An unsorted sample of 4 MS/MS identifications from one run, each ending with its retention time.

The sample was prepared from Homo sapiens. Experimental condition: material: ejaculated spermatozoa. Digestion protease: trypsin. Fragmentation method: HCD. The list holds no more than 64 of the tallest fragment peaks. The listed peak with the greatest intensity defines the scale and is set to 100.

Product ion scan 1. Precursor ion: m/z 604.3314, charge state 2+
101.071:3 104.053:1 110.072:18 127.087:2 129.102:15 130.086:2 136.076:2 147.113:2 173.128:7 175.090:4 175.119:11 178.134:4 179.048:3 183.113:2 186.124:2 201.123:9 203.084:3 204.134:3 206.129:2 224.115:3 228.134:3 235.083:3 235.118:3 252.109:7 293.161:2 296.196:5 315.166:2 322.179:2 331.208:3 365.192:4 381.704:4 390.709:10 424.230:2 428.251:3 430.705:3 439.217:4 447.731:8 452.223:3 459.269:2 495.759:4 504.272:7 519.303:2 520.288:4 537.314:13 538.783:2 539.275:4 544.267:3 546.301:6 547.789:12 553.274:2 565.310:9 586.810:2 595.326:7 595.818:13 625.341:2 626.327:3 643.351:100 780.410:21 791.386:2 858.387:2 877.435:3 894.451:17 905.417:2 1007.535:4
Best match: LSINHPSQGVR
Reliability: 0.99
Fragment ions: imm Q at 101.071; imm H at 110.072; a2 at 173.128; y1 at 175.119; b2-18 at 183.113; b2 at 201.123; internal-NH-28 at 224.115; internal-IN at 228.134; internal-HP at 235.118; internal-NH at 252.109; b3-18 at 296.196; internal-SIN at 315.166; y6^2 at 322.179; y3 at 331.208; internal-INH at 365.192; y7-18^2 at 381.704; y7^2 at 390.709; b4 at 428.251; y8-17^2 at 439.217; y8^2 at 447.731; internal-SINH at 452.223; y4 at 459.269; y9-17^2 at 495.759; y9^2 at 504.272; a5 at 537.314; y10-18^2 at 538.783; y10-17^2 at 539.275; y5 at 546.301; y10^2 at 547.789; b5 at 565.310; precursor-18^2 at 595.326; precursor-17^2 at 595.818; y6-18 at 625.341; y6-17 at 626.327; y6 at 643.351; y7 at 780.410; y8 at 894.451; y9 at 1007.535
Retention time: 101.5 min

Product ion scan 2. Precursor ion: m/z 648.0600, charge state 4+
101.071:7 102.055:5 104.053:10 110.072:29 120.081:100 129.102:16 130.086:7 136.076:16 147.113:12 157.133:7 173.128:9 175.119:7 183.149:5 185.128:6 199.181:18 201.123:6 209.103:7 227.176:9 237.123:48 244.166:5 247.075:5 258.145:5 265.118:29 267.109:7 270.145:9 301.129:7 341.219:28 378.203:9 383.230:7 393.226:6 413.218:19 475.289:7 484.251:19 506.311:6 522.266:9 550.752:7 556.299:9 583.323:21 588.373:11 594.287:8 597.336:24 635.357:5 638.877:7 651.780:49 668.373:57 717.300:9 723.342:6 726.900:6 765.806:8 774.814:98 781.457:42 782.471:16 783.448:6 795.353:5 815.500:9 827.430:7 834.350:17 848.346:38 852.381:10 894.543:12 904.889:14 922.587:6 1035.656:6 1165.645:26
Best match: HYRVPEGTC(cam)SDMDFLIALAHEK
Reliability: 0.99
Fragment ions: imm E at 102.055; imm M at 104.053; imm H at 110.072; imm F at 120.081; y1-18 at 129.102; y1-17 at 130.086; imm Y at 136.076; y1 at 147.113; internal-IA-28 at 157.133; internal-IA at 185.128; internal-LI-28 at 199.181; internal-AH at 209.103; internal-LI at 227.176; internal-DM at 247.075; y2-18 at 258.145; internal-HE at 267.109; b2 at 301.129; internal-ALAH at 393.226; y3 at 413.218; y4 at 484.251; b9^2 at 550.752; b4 at 556.299; y5 at 597.336; b11^2 at 651.780; y6 at 668.373; b12^2 at 717.300; b13-18^2 at 765.806; b13^2 at 774.814; y7 at 781.457; b14^2 at 848.346; y8 at 894.543; b15^2 at 904.889
Retention time: 336.9 min

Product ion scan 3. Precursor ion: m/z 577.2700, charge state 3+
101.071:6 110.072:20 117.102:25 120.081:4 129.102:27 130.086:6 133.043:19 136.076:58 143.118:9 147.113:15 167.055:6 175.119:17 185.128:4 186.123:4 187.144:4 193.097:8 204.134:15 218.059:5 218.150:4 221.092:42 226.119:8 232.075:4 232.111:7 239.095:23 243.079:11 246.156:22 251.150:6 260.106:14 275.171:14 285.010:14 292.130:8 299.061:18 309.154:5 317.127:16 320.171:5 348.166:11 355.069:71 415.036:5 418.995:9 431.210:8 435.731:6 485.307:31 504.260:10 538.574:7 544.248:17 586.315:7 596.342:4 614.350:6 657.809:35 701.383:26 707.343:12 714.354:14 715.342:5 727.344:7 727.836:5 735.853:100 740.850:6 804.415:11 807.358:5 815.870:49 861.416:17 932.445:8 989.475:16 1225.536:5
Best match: VC(cam)GVC(cam)FHRPQNEAR
Reliability: 0.99
Fragment ions: imm Q at 101.071; imm H at 110.072; imm F at 120.081; imm C(cam) at 133.043; y1 at 175.119; a2 at 232.111; y2 at 246.156; b2 at 260.106; y5^2 at 309.154; b3 at 317.127; y7^2 at 435.731; y8^2 at 504.260; y13^3 at 544.248; y10^2 at 657.809; y11^2 at 707.343; y6 at 714.354; y12-17^2 at 727.344; y12^2 at 735.853; y13-17^2 at 807.358; y13^2 at 815.870
Retention time: 108.9 min

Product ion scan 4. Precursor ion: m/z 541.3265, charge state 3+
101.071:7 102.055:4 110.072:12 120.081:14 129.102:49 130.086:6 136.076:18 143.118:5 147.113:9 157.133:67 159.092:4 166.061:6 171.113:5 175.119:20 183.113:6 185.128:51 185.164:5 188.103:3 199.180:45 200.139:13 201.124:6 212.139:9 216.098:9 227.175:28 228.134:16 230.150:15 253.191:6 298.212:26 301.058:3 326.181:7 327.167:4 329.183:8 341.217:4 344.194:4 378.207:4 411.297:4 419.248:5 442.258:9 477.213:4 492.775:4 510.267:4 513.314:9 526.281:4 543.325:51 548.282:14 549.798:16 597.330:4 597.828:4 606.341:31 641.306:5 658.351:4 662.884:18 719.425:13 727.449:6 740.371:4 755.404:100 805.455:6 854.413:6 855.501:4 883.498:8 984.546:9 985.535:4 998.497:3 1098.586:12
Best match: ALLIINTKPDGPITR
Reliability: 0.99
Fragment ions: a2 at 157.133; y1 at 175.119; b2 at 185.128; internal-NT-28 at 188.103; internal-LL-28 at 199.180; internal-IN-28 at 200.139; internal-TK-18 at 212.139; internal-NT at 216.098; internal-LL at 227.175; internal-IN at 228.134; internal-TK at 230.150; b3 at 298.212; internal-NTK-18 at 326.181; internal-INT at 329.183; internal-IIN at 341.217; internal-NTK at 344.194; y7^2 at 378.207; b4 at 411.297; y8^2 at 442.258; y9^2 at 492.775; y5 at 543.325; y10^2 at 549.798; y11-18^2 at 597.330; y11-17^2 at 597.828; y11^2 at 606.341; y6 at 658.351; y12^2 at 662.884; y13^2 at 719.425; y7 at 755.404; y8 at 883.498; y9 at 984.546; y10 at 1098.586
Retention time: 260.4 min